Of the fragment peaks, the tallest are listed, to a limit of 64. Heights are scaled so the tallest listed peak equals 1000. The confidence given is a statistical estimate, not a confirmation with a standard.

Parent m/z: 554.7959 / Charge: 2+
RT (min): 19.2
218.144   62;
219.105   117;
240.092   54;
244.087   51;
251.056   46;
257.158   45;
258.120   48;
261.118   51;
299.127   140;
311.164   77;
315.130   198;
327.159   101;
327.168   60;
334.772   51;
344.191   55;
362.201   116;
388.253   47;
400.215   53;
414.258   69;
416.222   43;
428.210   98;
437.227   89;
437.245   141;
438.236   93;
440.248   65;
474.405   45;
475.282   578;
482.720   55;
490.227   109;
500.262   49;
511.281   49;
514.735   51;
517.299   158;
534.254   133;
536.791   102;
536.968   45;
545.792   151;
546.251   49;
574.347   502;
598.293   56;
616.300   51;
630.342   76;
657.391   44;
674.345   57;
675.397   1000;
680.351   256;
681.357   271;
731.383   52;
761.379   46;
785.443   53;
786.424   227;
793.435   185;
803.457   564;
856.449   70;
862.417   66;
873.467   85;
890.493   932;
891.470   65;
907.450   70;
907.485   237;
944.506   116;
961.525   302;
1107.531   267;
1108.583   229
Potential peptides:
#1 FASQTVLGSAK, 0.99
Mods: none; Molecular formula: C49H81N13O16; Calculated mass: 1107.5924 Da; Mass error: -13.7 ppm; Explained intensity: 52%; Cleavages seen: 8 of 10; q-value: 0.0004; Measured neutral mass: 1107.577 Da; Order not fixed by the main ion series: G8-S9, A10-K11
What each peak is: 218.144 (y2); 344.191 (y4-H2O); 362.201 (y4); 437.227 (y9-NH3^2+); 475.282 (y5); 545.792 (precursor-H2O^2+); 574.347 (y6); 616.300 (b6-H2O); 657.391 (y7-H2O); 675.397 (y7); 785.443 (y8-H2O); 786.424 (b8-H2O); 803.457 (y8); 873.467 (y9-NH3); 890.493 (y9); 944.506 (y10-NH3); 961.525 (y10)
Probable co-eluting peptide: AENLYEIQK (2+), giving 315.130 (b3); 388.253 (y3); 428.210 (b4); 793.435 (y6); 907.485 (y7)

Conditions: Digestion was done with trypsin.